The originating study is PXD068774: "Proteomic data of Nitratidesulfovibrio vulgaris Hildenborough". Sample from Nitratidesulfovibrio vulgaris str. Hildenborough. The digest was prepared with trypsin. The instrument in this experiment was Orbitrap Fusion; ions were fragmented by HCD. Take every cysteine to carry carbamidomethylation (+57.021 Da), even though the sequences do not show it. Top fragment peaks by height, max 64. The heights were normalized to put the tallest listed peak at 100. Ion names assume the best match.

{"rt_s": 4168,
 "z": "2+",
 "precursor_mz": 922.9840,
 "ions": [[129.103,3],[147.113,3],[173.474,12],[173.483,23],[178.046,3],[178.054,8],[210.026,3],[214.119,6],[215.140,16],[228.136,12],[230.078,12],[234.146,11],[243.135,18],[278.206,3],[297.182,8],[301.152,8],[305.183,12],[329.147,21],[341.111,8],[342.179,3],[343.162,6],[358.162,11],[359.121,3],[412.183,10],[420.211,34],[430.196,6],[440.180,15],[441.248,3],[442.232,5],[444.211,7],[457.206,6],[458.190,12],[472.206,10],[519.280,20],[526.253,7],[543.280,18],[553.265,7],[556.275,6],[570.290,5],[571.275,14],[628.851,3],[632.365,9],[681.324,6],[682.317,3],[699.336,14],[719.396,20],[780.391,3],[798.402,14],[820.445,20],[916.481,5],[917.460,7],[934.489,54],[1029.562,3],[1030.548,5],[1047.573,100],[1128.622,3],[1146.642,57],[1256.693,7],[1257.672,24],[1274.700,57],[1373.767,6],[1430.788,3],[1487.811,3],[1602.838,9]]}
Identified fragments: {"147.113": "y1 +K", "234.146": "y2 +S", "305.183": "y3 +A", "420.211": "y4 +D", "519.280": "y5 +V", "632.365": "y6 +L", "719.396": "y7 +S", "820.445": "y8 +T", "934.489": "y9 +N", "1047.573": "y10 +L", "1146.642": "y11 +V", "1274.700": "y12 +Q", "1373.767": "y13 +V", "1430.788": "y14 +G", "1487.811": "y15 +G", "1602.838": "y16 +D", "243.135": "b2 +LE", "358.162": "b3 +D", "472.206": "b5 +GG", "571.275": "b6 +V", "699.336": "b7 +Q", "798.402": "b8 +V", "129.103": "y1-H2O", "916.481": "y9-H2O", "917.460": "y9-NH3", "1029.562": "y10-H2O", "1030.548": "y10-NH3", "1128.622": "y11-H2O", "1256.693": "y12-H2O", "1257.672": "y12-NH3", "628.851": "y12-H2O++", "553.265": "b6-H2O", "681.324": "b7-H2O", "780.391": "b8-H2O", "215.140": "a2", "444.211": "a5", "543.280": "a6", "214.119": "int(GGV)", "228.136": "int(VQ)", "230.078": "int(DGG)", "329.147": "int(DGGV)", "342.179": "int(GGVQ)", "359.121": "int(EDGG)"}
Best candidate: LEDGGVQVLNTSLVDASK
Posterior probability: 99%
Other candidates: none found
Error: +0.4 ppm
Backbone bonds with an ion: 16 of 17
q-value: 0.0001
Observed mass: 1843.953 Da
Residues whose order the peaks leave open: L1-E2